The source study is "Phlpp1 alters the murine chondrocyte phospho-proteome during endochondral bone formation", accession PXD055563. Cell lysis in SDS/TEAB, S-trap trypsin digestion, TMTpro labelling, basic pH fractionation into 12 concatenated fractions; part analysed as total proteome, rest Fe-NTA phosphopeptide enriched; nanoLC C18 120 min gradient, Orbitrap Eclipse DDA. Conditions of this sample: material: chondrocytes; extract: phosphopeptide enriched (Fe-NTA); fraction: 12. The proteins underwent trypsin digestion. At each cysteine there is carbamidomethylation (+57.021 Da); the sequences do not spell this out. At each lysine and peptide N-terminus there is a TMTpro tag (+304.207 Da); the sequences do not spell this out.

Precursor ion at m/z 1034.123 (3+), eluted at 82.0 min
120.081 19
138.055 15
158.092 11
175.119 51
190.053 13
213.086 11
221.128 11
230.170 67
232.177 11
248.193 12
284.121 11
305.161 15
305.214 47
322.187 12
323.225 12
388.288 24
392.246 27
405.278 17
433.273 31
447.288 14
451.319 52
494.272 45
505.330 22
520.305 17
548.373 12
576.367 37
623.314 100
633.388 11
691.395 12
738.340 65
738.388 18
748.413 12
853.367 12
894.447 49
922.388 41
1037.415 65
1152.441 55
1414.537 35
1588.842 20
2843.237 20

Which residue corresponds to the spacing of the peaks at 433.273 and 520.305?
The residue mass of serine (S) is 87.032, which matches the gap of 87.032.

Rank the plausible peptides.
QSTSADFKDFDDDS(ph)DDEATFR (confidence 99%)

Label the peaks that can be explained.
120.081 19 immonium F
138.055 15 n/a
158.092 11 y1-NH3
175.119 51 y1
190.053 13 n/a
213.086 11 n/a
221.128 11 n/a
230.170 67 n/a
232.177 11 n/a
248.193 12 n/a
284.121 11 n/a
305.161 15 y2-NH3
305.214 47 tag ion
322.187 12 y2
323.225 12 n/a
388.288 24 n/a
392.246 27 n/a
405.278 17 a1
433.273 31 b1
447.288 14 n/a
451.319 52 n/a
494.272 45 y4
505.330 22 n/a
520.305 17 b2
548.373 12 n/a
576.367 37 n/a
623.314 100 y5
633.388 11 n/a
691.395 12 n/a
738.340 65 y6
738.388 18 n/a
748.413 12 n/a
853.367 12 y7
894.447 49 b6
922.388 41 y8-H3PO4
1037.415 65 y9-H3PO4
1152.441 55 y10-H3PO4
1414.537 35 y12-H3PO4
1588.842 20 b9
2843.237 20 n/a

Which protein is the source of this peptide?
Poly(A) binding protein, cytoplasmic 1-like 2A (Pabpc1l2a, A0ABA7IW68), residues 209 to 229.

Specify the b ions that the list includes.
b1, b2, b6 and b9.

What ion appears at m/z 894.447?
m/z 894.447 is identified as b6, representing the first 6 residues (QSTSAD), charge 1+.

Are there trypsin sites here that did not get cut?
1 (after K8).